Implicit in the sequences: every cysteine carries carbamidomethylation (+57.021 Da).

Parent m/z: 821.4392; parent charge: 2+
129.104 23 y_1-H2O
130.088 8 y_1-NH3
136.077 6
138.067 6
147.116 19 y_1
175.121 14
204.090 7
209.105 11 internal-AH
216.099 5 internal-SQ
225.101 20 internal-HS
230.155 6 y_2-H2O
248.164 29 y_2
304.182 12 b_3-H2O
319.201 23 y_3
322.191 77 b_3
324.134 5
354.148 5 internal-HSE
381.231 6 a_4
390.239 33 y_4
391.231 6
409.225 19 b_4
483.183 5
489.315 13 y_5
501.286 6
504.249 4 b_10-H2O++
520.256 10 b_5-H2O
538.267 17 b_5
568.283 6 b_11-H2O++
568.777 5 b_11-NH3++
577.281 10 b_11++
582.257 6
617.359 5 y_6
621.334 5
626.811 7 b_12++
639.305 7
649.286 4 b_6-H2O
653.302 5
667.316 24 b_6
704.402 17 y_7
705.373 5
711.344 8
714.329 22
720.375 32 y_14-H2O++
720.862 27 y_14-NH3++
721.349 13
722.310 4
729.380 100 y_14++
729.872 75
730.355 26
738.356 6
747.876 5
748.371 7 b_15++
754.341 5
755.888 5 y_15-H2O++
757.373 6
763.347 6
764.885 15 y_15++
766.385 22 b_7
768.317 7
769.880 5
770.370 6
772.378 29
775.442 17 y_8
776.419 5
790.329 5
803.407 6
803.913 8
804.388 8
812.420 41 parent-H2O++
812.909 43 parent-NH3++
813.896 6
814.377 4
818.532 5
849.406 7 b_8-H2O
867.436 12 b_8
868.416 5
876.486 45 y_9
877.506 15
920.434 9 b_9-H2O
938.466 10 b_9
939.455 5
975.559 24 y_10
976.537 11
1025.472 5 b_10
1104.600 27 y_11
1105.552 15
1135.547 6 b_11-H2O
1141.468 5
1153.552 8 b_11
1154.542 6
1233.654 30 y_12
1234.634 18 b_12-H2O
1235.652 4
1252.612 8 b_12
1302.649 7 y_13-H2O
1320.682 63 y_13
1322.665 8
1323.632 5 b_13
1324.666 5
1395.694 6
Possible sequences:
1. LAHSEEVTASQVAATK (0.99)
Molecular formula: C69H116N20O26
Calculated mass: 1640.8370 Da
Error: +16.4 ppm
Intensity explained: 70%
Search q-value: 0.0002
Order not shown by the fragments: none

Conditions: The sample was taken from Homo sapiens. Digest: trypsin. The measurements used Q Exactive as the mass spectrometer and HCD for fragmentation.